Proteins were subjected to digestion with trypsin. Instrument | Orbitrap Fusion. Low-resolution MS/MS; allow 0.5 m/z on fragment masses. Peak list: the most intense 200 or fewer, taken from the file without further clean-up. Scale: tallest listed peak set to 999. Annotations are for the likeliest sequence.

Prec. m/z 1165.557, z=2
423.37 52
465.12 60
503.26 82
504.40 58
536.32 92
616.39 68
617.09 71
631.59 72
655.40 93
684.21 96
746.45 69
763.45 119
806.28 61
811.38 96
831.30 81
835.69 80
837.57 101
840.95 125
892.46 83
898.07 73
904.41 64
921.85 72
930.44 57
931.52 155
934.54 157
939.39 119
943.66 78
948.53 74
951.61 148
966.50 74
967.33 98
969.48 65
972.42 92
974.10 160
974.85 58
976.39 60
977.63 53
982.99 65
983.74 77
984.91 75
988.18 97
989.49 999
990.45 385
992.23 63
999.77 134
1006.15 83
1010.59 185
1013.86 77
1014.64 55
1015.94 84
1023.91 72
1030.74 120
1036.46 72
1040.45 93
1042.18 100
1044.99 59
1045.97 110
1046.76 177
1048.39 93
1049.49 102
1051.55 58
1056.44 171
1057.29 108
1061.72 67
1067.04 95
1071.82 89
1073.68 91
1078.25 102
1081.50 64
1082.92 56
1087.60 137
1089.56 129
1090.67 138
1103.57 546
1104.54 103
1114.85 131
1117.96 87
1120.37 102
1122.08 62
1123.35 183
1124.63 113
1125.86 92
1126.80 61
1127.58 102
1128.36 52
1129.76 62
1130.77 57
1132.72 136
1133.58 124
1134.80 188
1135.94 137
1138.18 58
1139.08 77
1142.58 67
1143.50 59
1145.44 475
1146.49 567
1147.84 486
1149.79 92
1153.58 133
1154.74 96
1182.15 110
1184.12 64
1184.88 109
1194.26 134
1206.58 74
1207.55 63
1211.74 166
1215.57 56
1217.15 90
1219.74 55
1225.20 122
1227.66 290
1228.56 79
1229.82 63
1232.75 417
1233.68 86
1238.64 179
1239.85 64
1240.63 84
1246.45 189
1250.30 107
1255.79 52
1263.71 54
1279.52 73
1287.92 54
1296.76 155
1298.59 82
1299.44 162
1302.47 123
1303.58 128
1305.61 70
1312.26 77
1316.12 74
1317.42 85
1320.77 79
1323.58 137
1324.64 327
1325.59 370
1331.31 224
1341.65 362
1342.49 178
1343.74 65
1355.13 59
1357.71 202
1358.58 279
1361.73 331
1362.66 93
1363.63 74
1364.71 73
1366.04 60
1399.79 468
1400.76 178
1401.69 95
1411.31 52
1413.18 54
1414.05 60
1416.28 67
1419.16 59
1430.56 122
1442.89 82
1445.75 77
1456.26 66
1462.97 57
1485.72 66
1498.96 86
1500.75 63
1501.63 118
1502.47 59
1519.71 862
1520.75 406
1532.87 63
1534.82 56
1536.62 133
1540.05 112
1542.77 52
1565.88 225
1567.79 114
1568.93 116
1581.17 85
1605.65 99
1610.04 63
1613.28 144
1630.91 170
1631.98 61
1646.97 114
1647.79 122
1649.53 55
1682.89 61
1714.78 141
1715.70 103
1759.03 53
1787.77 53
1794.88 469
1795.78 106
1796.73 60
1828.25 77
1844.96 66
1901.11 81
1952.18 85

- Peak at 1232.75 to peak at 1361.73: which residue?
  Gap of 128.98 observed, consistent with residue mass 129.04 for glutamate (E).

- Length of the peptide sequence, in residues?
  20 residues in total.

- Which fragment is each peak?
  503.26 y4, 616.39 y5 +L, 763.45 y6 +F, 892.46 y7 +E, 989.49 y8 +P, 1103.57 y9 +N, 1232.75 y10 +E, 1361.73 y11 +E, 1519.71 y13 +GT, 1647.79 y14 +Q, 1794.88 y15 +F, 982.99 y17²⁺ +GI, 423.37 b4, 536.32 b5 +I, 811.38 b7 +FQ, 969.48 b9 +GT, 1227.66 b11 +EE, 1341.65 b12 +N, 1567.79 b14 +PE, 1714.78 b15 +F, 746.45 y6-NH3, 1215.57 y10-NH3, 1445.75 y12-NH3, 1081.50 b10-NH3, 1323.58 b12-H2O, 1324.64 b12-NH3, 655.40 a6, 990.45 y8 13C, 1104.54 y9 13C, 1228.56 b11 13C, 1233.68 y10 13C, 1342.49 b12 13C, 1362.66 y11 13C, 1520.75 y13 13C, 1568.93 b14 13C, 1715.70 b15 13C, 1795.78 y15 13C

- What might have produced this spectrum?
  1. AFFGIFQGTEENPEFLNDVR, confident, 99%

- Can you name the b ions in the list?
  b4, b5, b7, b9, b11, b12, b14 and b15.

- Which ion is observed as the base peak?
  Ion: y8. m/z: 989.49. Corresponds to the last 8 residues (PEFLNDVR), charge 1+.

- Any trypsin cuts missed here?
  No missed cleavages.